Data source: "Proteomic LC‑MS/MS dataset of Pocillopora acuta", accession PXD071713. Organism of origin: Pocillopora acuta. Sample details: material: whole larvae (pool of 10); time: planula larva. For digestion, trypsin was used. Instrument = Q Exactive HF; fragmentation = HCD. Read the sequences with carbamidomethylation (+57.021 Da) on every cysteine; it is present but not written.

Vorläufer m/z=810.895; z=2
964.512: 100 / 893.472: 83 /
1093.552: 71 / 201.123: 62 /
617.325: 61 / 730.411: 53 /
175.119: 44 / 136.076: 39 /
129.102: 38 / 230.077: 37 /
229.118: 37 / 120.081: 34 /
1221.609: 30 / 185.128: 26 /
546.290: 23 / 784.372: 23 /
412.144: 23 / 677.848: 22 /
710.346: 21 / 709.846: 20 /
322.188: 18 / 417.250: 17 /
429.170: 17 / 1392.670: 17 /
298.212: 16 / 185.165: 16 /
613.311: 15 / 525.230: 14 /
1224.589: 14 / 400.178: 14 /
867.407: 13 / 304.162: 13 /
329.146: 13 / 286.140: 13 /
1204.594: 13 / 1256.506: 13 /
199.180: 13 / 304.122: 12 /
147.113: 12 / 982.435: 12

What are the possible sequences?
DLGNQEAYLAEIER 99%

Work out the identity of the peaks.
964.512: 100 y8 / 893.472: 83 y7 /
1093.552: 71 y9 / 201.123: 62 a2 /
617.325: 61 y5 / 730.411: 53 y6 /
175.119: 44 y1 / 136.076: 39 imm. Y /
129.102: 38 ? / 230.077: 37 ? /
229.118: 37 b2 / 120.081: 34 ? /
1221.609: 30 y10 / 185.128: 26 LA internal /
546.290: 23 y4 / 784.372: 23 ? /
412.144: 23 ? / 677.848: 22 ? /
710.346: 21 ? / 709.846: 20 ? /
322.188: 18 ? / 417.250: 17 ? /
429.170: 17 GNQE internal / 1392.670: 17 y12 /
298.212: 16 ? / 185.165: 16 ? /
613.311: 15 ? / 525.230: 14 ? /
1224.589: 14 ? / 400.178: 14 b4 /
867.407: 13 ? / 304.162: 13 y2 /
329.146: 13 QEA internal / 286.140: 13 b3 /
1204.594: 13 y10-NH3 / 1256.506: 13 ? /
199.180: 13 ? / 304.122: 12 ? /
147.113: 12 ? / 982.435: 12 ?

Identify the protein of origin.
Uncharacterized protein (pdam_00014282, A0A3M6V481, Pocillopora damicornis), residues 1467 to 1480; number of other genes with the same peptide: 1.

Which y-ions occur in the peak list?
y1, y2, y4, y5, y6, y7, y8, y9, y10 and y12.

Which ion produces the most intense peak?
m/z 964.512 = y8; the last 8 residues (AYLAEIER), charge 1+.